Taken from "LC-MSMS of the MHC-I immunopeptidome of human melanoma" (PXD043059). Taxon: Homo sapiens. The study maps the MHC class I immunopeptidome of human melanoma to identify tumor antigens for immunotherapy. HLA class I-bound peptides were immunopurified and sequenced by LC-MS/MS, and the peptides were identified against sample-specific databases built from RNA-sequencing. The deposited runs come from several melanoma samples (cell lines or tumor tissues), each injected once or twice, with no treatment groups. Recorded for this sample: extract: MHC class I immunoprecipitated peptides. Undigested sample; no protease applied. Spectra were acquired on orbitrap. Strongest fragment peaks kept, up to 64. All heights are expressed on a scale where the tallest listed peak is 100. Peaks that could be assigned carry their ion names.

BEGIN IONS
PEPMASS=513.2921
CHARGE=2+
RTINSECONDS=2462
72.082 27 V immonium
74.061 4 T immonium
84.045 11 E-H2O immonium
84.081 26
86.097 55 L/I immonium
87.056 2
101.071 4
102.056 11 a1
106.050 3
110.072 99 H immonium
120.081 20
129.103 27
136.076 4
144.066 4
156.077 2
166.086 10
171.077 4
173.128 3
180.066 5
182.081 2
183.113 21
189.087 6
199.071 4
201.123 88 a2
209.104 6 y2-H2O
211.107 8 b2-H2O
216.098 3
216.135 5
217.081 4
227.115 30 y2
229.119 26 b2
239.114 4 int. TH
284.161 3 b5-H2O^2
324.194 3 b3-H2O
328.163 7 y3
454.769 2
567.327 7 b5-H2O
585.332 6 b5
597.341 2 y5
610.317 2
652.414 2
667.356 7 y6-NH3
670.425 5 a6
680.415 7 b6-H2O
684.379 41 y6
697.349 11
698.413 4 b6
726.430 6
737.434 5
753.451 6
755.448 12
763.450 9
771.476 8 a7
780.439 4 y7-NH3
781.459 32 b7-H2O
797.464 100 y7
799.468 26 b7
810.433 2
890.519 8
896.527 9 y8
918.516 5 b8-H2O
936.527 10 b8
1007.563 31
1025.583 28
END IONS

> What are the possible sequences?
EVISRITHA, probability 0.99

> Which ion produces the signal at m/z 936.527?
For m/z 936.527, the assignment is b8: the first 8 residues (EVISRITH), charge 1+.